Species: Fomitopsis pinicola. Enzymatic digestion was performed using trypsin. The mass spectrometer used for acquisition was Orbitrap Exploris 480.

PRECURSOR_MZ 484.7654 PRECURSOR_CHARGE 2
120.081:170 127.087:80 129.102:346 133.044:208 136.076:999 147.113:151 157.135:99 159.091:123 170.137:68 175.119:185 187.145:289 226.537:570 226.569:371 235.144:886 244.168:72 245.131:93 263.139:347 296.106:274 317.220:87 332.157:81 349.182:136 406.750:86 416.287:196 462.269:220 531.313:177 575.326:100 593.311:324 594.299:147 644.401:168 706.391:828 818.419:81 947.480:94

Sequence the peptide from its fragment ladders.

The neutral mass calculated from the precursor m/z 484.7654 and charge 2+ is 967.516 Da.

The y series is read from the C-terminus and starts from water plus a proton (19.018):
y1 175.119: +156.101 = R
y3 349.182: +174.063 = perhaps S + S
y4 462.269: +113.087 = L/I
y5 593.311: +131.042 = M
y6 706.391: +113.080 = L/I
Beyond the last y ion, up to the whole peptide (MH+): 262.13 = a gap (could be V + Y, in either order)

Sequence with mass gaps: [gap 262.13]LML[gap 174.063]R. Leu and Ile weigh the same, so both are written L.

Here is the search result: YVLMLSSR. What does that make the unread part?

262.13: YV, 262.132 by calculation
174.063: SS, 174.064 by calculation
Calculated mass 967.516 Da; observed 967.516 Da.

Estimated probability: 0.99
Fragment annotation: y1 = 175.12, y3 = 349.18, y4 = 462.27, y5 = 593.31, y6 = 706.39, b2 = 263.14, y3-NH3 = 332.16, b2-H2O = 245.13, a2 = 235.14, imm. Y = 136.08